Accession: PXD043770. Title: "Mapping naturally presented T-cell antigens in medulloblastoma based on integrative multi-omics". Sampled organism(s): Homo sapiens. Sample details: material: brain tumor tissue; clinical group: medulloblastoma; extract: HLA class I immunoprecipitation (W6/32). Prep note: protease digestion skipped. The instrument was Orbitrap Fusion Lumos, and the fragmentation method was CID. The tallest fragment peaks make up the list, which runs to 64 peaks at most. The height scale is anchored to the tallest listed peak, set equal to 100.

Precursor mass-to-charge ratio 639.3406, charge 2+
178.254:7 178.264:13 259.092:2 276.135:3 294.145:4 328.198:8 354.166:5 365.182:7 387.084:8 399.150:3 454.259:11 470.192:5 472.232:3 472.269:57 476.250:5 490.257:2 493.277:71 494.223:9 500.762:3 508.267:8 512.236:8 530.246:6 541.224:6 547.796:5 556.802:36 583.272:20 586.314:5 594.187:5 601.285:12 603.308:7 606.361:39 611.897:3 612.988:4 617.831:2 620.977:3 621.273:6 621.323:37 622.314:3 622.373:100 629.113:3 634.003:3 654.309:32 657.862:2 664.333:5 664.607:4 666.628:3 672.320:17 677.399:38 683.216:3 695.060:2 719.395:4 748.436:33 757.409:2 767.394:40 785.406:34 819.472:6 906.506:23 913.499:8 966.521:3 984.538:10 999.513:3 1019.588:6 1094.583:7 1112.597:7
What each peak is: 259.09: b2 | 276.14: y2-H2O | 294.15: y2 | 328.20: int(KAQ) | 354.17: b3-H2O | 365.18: y3 | 476.25: y4-NH3 | 493.28: y4 | 512.24: b5-H2O | 530.25: b5 | 547.80: b11-H2O++ | 556.80: b11++ | 583.27: b6-H2O | 601.29: b6 | 606.36: y5 | 654.31: b7-H2O | 672.32: b7 | 677.40: y6 | 748.44: y7 | 757.41: a8 | 767.39: b8-H2O | 785.41: b8 | 819.47: y8 | 906.51: y9 | 913.50: b9 | 966.52: b10-H2O | 984.54: b10 | 1019.59: y10 | 1094.58: b11-H2O | 1112.60: b11
First choice: EEISAAAIKAQF
Assignment confidence: 99%
Close rivals: none in contention
Precursor mass error: +0.3 ppm
Intensity explained: 59%
Bonds covered: 10 of 11
Source protein: Rho-associated protein kinase 2 (ROCK2, O75116)
Location: 1009-1020
Species: Homo sapiens
Precursor neutral mass: 1276.667 Da
Residues whose order the peaks leave open: none